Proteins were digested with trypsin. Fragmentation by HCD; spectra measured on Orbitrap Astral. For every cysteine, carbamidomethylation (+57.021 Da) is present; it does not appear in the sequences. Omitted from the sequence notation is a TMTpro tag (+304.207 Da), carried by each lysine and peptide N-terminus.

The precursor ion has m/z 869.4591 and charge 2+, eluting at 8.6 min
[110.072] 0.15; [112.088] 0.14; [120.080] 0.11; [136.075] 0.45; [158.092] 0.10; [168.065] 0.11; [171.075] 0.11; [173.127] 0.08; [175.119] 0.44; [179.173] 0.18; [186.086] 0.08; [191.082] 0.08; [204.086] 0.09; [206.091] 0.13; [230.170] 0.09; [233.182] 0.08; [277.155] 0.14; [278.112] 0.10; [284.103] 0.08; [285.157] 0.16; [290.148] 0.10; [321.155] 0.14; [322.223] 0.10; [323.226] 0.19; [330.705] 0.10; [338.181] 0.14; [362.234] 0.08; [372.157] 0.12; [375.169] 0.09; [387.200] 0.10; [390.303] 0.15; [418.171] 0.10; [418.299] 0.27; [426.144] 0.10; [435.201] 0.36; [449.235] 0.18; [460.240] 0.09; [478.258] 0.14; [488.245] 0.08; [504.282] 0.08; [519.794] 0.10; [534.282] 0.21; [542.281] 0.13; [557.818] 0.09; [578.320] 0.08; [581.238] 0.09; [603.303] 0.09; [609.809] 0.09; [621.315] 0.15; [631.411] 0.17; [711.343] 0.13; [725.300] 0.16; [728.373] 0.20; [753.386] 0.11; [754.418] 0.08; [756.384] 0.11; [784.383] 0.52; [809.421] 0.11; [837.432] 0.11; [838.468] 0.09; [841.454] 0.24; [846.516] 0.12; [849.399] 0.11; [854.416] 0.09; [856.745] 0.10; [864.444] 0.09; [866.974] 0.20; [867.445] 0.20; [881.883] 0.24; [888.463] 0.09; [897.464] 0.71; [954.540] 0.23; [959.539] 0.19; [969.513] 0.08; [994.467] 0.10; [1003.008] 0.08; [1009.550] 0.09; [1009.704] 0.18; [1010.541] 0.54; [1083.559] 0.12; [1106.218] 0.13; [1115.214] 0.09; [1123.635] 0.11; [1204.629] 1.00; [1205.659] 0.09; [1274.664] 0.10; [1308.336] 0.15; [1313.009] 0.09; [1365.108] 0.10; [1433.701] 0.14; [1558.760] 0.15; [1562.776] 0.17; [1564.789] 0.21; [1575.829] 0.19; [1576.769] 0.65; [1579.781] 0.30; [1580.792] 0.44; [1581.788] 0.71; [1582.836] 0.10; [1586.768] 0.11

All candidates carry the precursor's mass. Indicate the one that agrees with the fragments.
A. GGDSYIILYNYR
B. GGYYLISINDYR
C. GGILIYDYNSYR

A fits best.

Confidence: very strong
Fragment annotation: 1204.63 y(9), 897.46 b(6), 1010.54 b(7), 784.38 b(5), 136.08 imm. Y, 175.12 y(1), 435.20 y(3)-NH3, 841.45 y(6), 954.54 y(7), 534.28 b(3), 728.37 y(5), 621.32 b(4), 321.16 y(2)-NH3, 338.18 y(2), 112.09 imm. R-NH3, 711.34 y(5)-NH3, 1123.64 b(8), 756.38 a(5), 158.09 y(1)-NH3, 603.30 b(4)-H2O, 504.28 int ILYN, 362.23 b(1)